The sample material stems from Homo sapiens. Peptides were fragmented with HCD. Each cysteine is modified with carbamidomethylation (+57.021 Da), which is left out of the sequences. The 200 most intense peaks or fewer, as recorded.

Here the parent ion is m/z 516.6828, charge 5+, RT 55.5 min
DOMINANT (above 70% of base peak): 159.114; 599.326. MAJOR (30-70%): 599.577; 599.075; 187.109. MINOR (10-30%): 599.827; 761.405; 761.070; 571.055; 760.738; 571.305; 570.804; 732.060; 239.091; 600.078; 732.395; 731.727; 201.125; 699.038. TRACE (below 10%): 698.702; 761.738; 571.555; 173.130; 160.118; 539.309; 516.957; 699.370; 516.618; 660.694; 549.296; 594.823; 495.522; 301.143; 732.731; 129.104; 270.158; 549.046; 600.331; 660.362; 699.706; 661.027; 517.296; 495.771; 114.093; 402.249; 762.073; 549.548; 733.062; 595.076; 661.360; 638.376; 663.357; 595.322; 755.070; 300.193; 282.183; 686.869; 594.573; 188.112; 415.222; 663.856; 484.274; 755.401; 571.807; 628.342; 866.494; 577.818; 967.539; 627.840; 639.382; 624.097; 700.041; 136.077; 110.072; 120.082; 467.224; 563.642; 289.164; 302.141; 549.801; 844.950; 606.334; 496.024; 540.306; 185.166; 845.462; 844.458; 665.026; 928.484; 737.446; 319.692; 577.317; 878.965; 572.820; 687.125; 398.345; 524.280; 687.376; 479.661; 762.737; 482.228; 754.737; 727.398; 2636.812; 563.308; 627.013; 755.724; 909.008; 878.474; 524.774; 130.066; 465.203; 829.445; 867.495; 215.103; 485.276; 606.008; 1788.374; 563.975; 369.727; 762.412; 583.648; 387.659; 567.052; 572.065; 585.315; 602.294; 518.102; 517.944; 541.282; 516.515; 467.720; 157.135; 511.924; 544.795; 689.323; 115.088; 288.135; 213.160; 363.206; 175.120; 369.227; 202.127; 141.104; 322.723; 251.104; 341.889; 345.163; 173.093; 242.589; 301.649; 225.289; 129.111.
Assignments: 110.07 [immonium H] | 120.08 [immonium F] | 136.08 [immonium Y] | 159.11 [a2+] | 160.12 [a2+ isotope] | 175.12 [y1+] | 187.11 [b2+] | 188.11 [b2+ isotope] | 270.16 [y4++] | 282.18 [b3-H2O+] | 289.16 [y2+] | 300.19 [b3+] | 319.69 [y5++] | 363.21 [KSF internal] | 369.23 [y6++] | 402.25 [y3+] | 415.22 [ISVD internal] | 465.20 [SVDY internal] | 484.27 [y8++] | 539.31 [y4+] | 563.31 [y14+++] | 563.64 [y14+++ isotope] | 563.98 [y14+++ 2nd isotope] | 577.32 [y9++] | 606.01 [y15+++] | 627.84 [b11++] | 628.34 [b11++ isotope] | 638.38 [y5+] | 639.38 [y5+ isotope] | 660.36 [y16+++] | 660.69 [y16+++ isotope] | 661.03 [y16+++ 2nd isotope] | 661.36 [y16+++ 3rd isotope] | 663.36 [b12++] | 663.86 [b12++ isotope] | 698.70 [y17+++] | 699.04 [y17+++ isotope] | 699.37 [y17+++ 2nd isotope] | 699.71 [y17+++ 3rd isotope] | 727.40 [y12++] | 731.73 [y18+++] | 732.06 [y18+++ isotope] | 732.40 [y18+++ 2nd isotope] | 732.73 [y18+++ 3rd isotope] | 737.45 [y6+] | 760.74 [y19+++] | 761.07 [y19+++ isotope] | 761.41 [y19+++ 2nd isotope] | 761.74 [y19+++ 3rd isotope] | 844.46 [y14++] | 866.49 [y7+] | 867.50 [y7+ isotope] | 967.54 [y8+]
Proposed peptides:
#1 SVISVDYKSFKATWTEVVHINR [99%]
Mods: none; Elemental formula: C118H183N31O34; Calculated mass: 2578.3544 Da; Precursor error: +9.0 ppm; Backbone bonds with an ion: 19 of 21; Protein's organism: Homo sapiens; Neutral mass: 2578.378 Da; Order not shown by the fragments: S1-V2, S9-F10